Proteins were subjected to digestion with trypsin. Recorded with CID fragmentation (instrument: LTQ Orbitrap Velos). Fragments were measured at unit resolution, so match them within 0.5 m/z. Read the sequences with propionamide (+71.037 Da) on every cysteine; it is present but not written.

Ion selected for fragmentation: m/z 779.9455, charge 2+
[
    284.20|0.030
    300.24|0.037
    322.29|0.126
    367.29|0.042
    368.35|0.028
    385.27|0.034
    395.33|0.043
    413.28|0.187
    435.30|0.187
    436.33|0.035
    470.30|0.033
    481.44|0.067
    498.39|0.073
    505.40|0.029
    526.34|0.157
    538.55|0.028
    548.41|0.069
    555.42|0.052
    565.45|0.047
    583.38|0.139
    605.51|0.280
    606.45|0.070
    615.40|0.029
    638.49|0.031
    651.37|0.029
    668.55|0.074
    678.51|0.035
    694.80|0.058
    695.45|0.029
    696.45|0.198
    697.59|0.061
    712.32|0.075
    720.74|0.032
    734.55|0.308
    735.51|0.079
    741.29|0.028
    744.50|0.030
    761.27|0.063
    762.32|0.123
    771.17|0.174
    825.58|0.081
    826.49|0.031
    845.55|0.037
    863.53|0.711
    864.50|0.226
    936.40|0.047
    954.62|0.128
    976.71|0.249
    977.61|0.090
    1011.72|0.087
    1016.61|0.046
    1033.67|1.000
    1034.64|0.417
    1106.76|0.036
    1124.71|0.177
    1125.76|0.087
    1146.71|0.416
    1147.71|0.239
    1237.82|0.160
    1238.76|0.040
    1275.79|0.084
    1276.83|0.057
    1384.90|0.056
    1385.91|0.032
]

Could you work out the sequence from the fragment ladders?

The precursor ion at m/z 779.9455 carries charge 2+, so its neutral mass is 1557.876 Da.

The y-ion series, read from the C-terminus, with a start of 19.018 (water plus a proton):
y2 322.29: +303.27 = a mass that would fit C(+71.04) + E, or F + R, or M(+15.99) + R
y3 435.30: +113.01 = L/I
y4 548.41: +113.11 = L/I
y5 605.51: +57.10 = G
y6 734.55: +129.04 = E
y7 863.53: +128.98 = E
y8 976.71: +113.18 = L/I
y9 1033.67: +56.96 = G
y10 1146.71: +113.04 = L/I
y11 1275.79: +129.08 = E
Step from the last y ion to MH+: 283.09 = a mass that would fit P + W

The b series is read from the N-terminus and starts from a proton (1.007):
b? 284.20: +283.19 = a mass that would fit P + W
b? 413.28: +129.08 = E
b? 526.34: +113.06 = L/I
b? 583.38: +57.04 = G
b? 696.45: +113.07 = L/I
b? 825.58: +129.13 = E
b? 954.62: +129.04 = E
b? 1011.72: +57.10 = G
b? 1124.71: +112.99 = L/I
b? 1237.82: +113.11 = L/I
b? 1384.90: +147.08 = F
From the last b ion to the whole peptide (MH+, less water): 155.97 = R

Result: (283.19 Da)ELGLEEGLLFR, incomplete where a mass is shown. Any L could be I.

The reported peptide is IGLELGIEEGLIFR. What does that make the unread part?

283.19 = IGL (calculated 283.190)
Calculated mass 1557.877 Da; observed 1557.876 Da.

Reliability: firm
Ion assignments: b3 284.20, y2 322.29, a4 385.27, b4-H2O 395.33, b4 413.28, y3 435.30, y3+i 436.33, a5 498.39, b5 526.34, y4 548.41, a6 555.42, b6-H2O 565.45, b6 583.38, y5 605.51, y5+i 606.45, y11(2+) 638.49, a7 668.55, b7-H2O 678.51, b7 696.45, b7+i 697.59, y6 734.55, y6+i 735.51, precursor-H2O(2+) 771.17, b8 825.58, b8+i 826.49, y7-H2O 845.55, y7 863.53, y7+i 864.50, b9 954.62, y8 976.71, y8+i 977.61, b10 1011.72, y9-NH3 1016.61, y9 1033.67, y9+i 1034.64, b11-H2O 1106.76, b11 1124.71, b11+i 1125.76, y10 1146.71, y10+i 1147.71, b12 1237.82, b12+i 1238.76, y11 1275.79, y11+i 1276.83, b13 1384.90, b13+i 1385.91